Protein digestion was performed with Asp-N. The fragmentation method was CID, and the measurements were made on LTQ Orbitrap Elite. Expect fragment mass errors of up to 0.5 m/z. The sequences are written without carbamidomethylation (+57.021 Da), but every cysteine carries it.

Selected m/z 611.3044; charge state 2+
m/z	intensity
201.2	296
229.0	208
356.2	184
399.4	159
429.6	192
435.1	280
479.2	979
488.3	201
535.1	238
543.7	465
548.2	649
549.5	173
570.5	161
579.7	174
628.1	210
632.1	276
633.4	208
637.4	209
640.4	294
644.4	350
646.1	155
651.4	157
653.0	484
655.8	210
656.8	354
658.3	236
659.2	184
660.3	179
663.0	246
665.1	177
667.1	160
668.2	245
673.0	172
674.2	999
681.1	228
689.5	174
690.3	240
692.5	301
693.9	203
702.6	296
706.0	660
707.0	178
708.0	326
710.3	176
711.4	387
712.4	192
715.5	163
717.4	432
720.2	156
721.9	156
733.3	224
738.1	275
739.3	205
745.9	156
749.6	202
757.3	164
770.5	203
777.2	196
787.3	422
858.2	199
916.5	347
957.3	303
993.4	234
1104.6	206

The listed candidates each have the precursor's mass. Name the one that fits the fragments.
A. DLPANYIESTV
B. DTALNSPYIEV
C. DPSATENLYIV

The answer is A, DLPANYIESTV. Matches among the b and y ions: 9 for A, 2 for B and 2 for C.

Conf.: 99%
Interpreted peaks:
674.2: b6
548.2: y5
787.3: b7
711.4: y6
916.5: b8
201.2: a2 or y2-H2O
435.1: y4
993.4: y9
229.0: b2
1104.6: b10
712.4: y6 iso1